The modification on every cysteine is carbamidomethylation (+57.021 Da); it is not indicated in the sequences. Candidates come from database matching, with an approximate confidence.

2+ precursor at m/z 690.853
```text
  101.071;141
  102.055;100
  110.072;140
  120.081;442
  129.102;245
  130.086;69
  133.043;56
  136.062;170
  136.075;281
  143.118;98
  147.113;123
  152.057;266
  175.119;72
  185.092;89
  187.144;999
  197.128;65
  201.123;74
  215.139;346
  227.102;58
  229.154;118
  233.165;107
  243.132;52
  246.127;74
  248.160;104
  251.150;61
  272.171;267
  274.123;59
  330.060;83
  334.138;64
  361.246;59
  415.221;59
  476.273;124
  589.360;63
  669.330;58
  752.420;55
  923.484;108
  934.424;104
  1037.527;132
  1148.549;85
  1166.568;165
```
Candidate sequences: {"TLENGNYLDITK": "99%"}
Modified residues: none
Monoisotopic mass: 1379.6933 Da
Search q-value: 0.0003
Precursor neutral mass: 1379.691 Da
Residues whose order the peaks leave open: T1-L2, G5-N6
Assigned peaks: Imm-E = 102.055; y1-H2O = 129.102; y1-NH3 = 130.086; Imm-Y = 136.075; y1 = 147.113; a2 = 187.144; b2-H2O = 197.128; b2 = 215.139; LE internal = 243.132; y2 = 248.160; y3 = 361.246; y4 = 476.273; y5 = 589.360; y6 = 752.420; y8 = 923.484; y9 = 1037.527; y10-H2O = 1148.549; y10 = 1166.568

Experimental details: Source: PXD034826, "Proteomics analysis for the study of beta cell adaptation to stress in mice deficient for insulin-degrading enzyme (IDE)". Derived from Mus musculus. The sample: strain: NOD; material: pancreatic islets. Protein cleavage by trypsin. Measurements were performed with timsTOF as the instrument. Note that fragments of known charge are reported as if singly charged.